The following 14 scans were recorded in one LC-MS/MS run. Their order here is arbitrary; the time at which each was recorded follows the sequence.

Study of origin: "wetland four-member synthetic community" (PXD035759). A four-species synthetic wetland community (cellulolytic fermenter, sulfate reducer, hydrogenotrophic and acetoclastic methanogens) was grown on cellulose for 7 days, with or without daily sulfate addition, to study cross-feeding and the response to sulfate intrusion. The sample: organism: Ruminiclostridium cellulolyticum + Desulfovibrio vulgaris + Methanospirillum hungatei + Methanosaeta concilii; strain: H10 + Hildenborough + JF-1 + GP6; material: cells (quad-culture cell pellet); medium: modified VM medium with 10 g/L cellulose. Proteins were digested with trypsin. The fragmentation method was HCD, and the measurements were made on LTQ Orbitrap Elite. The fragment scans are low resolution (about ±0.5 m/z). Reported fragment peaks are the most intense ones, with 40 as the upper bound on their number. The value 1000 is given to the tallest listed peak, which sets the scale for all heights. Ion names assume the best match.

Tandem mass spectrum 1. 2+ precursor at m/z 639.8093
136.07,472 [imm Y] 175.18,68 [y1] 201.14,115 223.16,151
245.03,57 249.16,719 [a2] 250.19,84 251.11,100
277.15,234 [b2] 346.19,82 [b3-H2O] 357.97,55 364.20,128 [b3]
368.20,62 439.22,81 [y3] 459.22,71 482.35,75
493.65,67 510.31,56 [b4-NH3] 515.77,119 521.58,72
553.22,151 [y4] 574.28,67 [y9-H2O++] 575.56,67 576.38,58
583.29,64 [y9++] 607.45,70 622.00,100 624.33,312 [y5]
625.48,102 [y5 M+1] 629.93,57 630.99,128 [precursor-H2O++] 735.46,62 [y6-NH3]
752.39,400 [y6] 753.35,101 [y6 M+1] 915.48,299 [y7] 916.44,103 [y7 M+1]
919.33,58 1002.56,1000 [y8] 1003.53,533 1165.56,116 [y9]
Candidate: LYSYQANYTR (0.99)
tR = 20.8 min

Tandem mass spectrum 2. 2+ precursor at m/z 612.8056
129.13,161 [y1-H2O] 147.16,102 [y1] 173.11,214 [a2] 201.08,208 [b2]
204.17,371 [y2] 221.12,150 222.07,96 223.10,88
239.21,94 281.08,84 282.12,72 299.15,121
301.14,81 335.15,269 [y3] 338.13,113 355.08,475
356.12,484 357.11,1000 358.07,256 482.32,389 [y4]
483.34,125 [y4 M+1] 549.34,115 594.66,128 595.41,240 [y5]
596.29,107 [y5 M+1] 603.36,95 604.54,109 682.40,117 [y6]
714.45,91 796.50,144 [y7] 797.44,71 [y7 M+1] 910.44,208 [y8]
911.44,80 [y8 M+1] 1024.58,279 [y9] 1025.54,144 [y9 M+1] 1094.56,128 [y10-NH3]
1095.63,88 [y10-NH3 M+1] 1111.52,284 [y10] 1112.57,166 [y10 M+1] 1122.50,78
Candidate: ISNNNSIFMGK (0.99)
tR = 23.2 min

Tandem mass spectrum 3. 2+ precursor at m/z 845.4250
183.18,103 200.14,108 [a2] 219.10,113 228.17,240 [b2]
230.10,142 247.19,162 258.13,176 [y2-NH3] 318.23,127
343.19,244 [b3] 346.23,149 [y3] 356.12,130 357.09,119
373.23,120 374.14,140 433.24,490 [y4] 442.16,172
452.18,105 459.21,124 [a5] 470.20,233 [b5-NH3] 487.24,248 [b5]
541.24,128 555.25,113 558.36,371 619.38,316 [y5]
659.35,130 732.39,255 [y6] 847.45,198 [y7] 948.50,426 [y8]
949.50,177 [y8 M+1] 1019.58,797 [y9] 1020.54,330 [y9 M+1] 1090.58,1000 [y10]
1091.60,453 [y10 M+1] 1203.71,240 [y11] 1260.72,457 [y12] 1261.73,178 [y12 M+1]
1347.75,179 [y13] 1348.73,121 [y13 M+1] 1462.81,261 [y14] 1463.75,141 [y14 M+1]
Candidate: INDSGLAATDLWSAQK (0.99)
tR = 39.7 min

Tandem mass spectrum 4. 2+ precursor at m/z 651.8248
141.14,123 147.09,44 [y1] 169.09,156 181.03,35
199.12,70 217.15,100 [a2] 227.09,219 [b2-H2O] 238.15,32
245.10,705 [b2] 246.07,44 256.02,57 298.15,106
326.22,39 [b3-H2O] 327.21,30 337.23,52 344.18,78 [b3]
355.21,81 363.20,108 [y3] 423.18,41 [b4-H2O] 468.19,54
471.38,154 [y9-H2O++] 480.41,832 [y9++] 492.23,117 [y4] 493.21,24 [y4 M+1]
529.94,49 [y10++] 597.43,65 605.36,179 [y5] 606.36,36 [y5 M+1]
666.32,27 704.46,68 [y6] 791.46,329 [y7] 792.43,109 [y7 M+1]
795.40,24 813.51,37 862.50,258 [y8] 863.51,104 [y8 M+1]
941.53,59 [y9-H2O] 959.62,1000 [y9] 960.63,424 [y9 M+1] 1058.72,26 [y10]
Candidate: EDVPASVIESEK (0.99)
tR = 25.6 min

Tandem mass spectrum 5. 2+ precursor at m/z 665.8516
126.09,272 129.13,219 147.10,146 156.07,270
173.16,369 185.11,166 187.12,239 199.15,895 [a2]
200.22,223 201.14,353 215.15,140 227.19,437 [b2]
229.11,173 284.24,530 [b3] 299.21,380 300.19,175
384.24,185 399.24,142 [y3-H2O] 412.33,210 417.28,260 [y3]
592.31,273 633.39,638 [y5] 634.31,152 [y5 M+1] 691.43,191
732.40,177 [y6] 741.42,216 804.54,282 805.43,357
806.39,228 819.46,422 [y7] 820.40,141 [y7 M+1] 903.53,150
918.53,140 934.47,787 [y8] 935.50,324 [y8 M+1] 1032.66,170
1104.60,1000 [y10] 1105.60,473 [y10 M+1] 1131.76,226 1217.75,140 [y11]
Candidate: ILGLDSVTDQNR (0.99)
tR = 34.7 min

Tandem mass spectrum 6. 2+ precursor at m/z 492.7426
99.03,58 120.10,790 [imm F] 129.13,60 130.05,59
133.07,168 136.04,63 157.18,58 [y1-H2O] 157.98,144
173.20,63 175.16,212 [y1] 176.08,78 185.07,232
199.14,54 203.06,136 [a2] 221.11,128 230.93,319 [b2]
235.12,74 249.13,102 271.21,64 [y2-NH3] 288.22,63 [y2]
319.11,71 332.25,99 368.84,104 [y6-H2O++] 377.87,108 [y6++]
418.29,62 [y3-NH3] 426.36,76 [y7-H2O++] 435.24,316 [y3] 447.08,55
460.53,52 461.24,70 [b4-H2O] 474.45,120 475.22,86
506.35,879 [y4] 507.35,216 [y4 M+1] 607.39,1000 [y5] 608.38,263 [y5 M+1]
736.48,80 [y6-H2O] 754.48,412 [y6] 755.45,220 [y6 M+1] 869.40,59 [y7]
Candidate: DDFTAFLR (0.99)
tR = 47.7 min

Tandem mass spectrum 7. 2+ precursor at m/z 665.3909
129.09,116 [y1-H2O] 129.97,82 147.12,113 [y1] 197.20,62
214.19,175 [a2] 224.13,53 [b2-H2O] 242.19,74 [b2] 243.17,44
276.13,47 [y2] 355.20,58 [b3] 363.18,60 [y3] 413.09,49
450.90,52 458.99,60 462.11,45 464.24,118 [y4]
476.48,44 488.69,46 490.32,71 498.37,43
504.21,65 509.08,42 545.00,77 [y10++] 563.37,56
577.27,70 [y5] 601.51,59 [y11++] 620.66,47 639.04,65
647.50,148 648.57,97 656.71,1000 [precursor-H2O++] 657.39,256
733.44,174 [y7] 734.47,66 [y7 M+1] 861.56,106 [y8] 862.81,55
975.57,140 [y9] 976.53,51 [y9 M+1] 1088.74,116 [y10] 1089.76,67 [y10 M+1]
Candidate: QLLNKGVITSEK (0.99)
tR = 19.4 min

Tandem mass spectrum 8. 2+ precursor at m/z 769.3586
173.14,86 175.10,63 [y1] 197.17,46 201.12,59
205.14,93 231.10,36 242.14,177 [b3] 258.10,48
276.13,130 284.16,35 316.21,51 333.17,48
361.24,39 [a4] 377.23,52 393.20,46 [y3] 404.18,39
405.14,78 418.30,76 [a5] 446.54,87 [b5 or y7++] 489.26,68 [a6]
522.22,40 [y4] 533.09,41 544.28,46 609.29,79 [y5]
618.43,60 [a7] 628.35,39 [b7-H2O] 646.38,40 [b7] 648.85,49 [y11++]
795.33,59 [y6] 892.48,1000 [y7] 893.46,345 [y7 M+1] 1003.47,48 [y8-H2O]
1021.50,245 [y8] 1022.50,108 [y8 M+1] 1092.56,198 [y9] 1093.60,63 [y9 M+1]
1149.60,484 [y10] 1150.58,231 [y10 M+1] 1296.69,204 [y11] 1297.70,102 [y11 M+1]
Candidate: AGIFGAEPWSESMR (0.99)
tR = 46.6 min

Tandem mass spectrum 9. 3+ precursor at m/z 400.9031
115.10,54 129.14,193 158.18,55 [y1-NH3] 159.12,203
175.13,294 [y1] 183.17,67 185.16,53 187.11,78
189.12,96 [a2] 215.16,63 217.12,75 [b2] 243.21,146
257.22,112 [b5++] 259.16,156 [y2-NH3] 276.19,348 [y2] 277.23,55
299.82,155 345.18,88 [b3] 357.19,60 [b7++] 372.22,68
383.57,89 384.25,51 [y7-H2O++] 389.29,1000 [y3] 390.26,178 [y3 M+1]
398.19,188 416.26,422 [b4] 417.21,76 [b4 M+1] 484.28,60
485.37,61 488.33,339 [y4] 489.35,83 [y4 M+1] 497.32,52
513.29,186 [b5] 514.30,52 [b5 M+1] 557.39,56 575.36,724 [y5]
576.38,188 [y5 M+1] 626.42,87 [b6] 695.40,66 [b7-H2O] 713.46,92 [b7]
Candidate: SEKAPLSVITR (0.99)
tR = 21.4 min

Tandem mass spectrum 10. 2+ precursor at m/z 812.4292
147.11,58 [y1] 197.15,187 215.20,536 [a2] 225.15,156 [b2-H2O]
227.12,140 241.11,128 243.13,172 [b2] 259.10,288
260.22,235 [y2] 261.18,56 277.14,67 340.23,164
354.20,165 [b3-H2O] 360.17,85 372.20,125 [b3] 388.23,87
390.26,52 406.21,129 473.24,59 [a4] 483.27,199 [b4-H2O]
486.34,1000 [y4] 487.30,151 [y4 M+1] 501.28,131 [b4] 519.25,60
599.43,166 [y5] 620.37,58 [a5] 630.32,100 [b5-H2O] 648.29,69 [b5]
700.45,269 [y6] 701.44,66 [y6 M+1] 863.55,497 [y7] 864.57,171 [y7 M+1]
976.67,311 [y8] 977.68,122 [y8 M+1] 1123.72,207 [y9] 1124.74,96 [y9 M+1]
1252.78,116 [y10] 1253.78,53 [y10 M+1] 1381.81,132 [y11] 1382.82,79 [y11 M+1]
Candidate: EIEEFLYTLPEIK (0.99)
tR = 51.3 min

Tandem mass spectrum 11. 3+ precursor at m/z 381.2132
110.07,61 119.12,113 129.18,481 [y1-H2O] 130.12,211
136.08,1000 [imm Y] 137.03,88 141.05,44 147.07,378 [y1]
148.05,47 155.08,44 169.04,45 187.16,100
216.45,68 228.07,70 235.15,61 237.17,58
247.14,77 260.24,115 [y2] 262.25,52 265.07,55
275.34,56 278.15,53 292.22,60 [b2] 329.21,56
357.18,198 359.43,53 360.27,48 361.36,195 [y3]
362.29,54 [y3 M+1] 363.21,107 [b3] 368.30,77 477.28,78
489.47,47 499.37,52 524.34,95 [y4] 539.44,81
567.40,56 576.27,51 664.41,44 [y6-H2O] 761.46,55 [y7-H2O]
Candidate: YKAPGTYTIK (0.99)
tR = 17.2 min

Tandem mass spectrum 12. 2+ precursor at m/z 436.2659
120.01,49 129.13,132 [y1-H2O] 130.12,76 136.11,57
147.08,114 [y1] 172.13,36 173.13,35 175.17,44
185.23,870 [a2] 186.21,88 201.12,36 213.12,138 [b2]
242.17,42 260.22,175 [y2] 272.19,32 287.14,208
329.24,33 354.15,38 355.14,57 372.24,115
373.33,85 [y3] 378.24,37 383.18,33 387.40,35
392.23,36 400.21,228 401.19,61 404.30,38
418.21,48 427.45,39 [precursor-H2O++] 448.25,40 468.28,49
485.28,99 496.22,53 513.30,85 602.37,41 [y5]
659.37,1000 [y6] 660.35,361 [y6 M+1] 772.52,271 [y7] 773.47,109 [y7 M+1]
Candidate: VIGNDILK (0.99)
tR = 23.0 min

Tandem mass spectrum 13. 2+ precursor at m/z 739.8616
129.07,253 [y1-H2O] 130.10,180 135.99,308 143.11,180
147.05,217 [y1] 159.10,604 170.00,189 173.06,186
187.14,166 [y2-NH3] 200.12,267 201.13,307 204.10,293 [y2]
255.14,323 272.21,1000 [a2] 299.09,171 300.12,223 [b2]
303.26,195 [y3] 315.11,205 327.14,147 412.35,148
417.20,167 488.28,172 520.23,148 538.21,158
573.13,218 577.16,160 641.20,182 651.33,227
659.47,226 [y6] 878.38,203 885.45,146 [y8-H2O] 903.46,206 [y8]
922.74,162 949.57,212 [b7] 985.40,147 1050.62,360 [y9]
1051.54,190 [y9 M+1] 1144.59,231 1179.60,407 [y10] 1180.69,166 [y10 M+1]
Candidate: WLEFDEENLVGK (0.99)
tR = 48.7 min

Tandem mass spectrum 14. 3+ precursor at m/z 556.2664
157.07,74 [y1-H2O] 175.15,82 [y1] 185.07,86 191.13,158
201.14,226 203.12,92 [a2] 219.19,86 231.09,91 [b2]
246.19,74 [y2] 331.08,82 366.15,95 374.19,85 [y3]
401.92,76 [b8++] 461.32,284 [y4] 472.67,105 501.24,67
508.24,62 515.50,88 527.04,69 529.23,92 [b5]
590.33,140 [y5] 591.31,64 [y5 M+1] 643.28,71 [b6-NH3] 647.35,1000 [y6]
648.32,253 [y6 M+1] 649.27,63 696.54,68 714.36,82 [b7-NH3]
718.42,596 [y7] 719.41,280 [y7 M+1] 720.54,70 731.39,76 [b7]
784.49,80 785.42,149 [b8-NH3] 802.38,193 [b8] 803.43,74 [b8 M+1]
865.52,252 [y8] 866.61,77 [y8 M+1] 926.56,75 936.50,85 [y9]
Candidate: TEANLMAAFAGESQAR (0.99)
tR = 41.4 min